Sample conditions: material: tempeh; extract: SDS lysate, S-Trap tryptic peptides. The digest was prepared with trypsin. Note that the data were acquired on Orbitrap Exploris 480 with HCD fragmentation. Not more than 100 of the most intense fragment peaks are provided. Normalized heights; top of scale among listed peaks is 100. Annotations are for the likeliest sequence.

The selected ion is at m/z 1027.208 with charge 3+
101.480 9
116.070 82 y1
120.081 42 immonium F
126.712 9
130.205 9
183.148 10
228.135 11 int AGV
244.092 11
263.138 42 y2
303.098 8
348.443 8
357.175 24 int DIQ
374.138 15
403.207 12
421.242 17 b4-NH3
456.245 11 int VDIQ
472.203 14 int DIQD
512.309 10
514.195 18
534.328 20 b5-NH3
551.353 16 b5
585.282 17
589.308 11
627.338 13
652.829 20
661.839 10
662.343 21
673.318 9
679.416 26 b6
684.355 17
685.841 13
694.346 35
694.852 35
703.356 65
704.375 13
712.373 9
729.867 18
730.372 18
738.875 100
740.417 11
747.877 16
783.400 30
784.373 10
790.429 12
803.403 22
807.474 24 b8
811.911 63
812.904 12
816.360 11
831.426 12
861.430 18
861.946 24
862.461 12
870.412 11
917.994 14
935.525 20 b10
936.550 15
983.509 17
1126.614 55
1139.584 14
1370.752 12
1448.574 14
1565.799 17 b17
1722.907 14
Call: QPLVIQGAGAGNDTTAAGVLADIVDIQDLFP, probability 60%
Neutral mass: 3078.602 Da